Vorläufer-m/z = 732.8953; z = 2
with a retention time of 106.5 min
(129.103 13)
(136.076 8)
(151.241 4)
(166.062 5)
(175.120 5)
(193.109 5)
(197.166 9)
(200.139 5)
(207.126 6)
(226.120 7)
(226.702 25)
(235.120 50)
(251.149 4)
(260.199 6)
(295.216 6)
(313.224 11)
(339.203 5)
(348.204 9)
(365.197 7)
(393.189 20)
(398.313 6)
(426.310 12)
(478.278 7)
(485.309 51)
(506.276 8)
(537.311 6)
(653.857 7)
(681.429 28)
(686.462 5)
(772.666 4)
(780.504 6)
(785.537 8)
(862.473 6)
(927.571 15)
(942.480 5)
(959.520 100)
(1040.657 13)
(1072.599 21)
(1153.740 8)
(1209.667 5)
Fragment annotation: y(1) +R (175.120), y(7) (862.473), y(8) +P (959.520), y(9) +L (1072.599), y(10) +H (1209.667), y(11)^2+ +P (653.857), b(4) (393.189), b(5) +L (506.276), y(8)-NH3 (942.480), a(4) (365.197), a(5) (478.278), int. PHL (348.204)
Assignment: SAPHLPGLMC[Carbamidomethyl]LLR
Estimated probability: 0.99
Formula: C64H109N19O16S2
Theoretical neutral mass: 1463.7741 Da
Share of listed intensity explained: 38%
Backbone bonds with an ion: 6 of 12
Taxon: Homo sapiens
Precursor neutral mass: 1463.776 Da
Residues whose order the peaks leave open: S1-A2, G7-L12

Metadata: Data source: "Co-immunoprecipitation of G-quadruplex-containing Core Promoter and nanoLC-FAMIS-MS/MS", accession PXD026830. Taxonomy: Homo sapiens. The study asks how G-quadruplex structures in core promoter DNA influence transcription by identifying nuclear proteins that bind a biotin-labeled G4-forming core promoter DNA. Pull-downs with HEK293T nuclear extract were done with or without the G4-stabilizing ligand TMPyP4 (20 µM). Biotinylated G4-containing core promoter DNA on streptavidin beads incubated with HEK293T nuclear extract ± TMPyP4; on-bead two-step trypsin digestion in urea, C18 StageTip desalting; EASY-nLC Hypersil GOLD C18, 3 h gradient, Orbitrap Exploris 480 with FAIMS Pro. The sample: strain: HEK293T; material: nuclear extract; extract: pull-down with biotinylated G4-containing core promoter DNA; treatment: vehicle (DMSO). Enzyme used for proteolysis: trypsin. Data were collected with HCD fragmentation on Orbitrap Exploris 480.